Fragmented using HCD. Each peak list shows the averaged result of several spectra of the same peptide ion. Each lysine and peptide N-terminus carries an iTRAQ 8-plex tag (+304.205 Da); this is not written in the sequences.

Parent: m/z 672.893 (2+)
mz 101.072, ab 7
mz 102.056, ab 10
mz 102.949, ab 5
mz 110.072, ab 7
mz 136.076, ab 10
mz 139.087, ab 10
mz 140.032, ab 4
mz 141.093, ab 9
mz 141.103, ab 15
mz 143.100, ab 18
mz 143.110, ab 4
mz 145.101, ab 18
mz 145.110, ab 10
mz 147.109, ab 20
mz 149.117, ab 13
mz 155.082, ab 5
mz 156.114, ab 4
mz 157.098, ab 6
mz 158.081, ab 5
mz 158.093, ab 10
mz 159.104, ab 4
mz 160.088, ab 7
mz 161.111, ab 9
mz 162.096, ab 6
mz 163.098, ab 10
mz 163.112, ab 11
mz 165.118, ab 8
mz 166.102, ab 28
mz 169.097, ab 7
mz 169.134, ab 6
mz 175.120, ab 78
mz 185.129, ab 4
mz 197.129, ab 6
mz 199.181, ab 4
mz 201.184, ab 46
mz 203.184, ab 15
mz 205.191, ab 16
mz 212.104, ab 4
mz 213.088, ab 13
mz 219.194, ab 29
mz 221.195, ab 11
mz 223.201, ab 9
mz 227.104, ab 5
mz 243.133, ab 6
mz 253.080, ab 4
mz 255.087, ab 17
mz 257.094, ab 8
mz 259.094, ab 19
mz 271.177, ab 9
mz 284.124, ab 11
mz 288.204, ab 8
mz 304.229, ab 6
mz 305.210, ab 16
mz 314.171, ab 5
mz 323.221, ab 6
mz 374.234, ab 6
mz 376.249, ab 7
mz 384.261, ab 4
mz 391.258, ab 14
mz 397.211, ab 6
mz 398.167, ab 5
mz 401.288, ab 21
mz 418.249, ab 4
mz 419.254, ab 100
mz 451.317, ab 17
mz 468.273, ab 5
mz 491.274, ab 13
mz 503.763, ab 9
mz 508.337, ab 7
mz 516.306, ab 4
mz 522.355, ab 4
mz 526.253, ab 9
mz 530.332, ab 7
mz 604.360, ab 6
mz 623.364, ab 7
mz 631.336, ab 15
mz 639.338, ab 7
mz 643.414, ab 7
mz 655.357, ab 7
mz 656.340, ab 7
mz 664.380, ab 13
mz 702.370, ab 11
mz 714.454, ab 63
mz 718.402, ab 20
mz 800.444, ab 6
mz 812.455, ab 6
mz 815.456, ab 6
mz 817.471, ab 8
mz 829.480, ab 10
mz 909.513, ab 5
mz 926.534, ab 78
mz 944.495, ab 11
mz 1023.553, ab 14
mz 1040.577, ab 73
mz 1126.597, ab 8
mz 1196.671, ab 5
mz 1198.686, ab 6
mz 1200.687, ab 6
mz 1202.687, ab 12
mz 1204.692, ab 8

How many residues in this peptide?
The peptide is 9 residues long.

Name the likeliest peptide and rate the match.
* NPDALELIR: almost certain

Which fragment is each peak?
175.120 is y1, 288.204 is y2, 401.288 is y3, 530.332 is y4, 643.414 is y5, 714.454 is y6, 829.480 is y7, 926.534 is y8, 419.254 is b1, 516.306 is b2, 631.336 is b3, 702.370 is b4, 815.456 is b5, 944.495 is b6, 158.093 is y1-17, 271.177 is y2-17, 384.261 is y3-17, 812.455 is y7-17, 909.513 is y8-17, 391.258 is a1, 664.380 is parent-17^2+, 185.129 is internal AL, 213.088 is internal PD, 243.133 is internal LE, 284.124 is internal PDA, 314.171 is internal ALE, 397.211 is internal PDAL, 526.253 is internal PDALE, 639.338 is internal PDALEL, 102.056 is immonium E, 305.210 is tag ion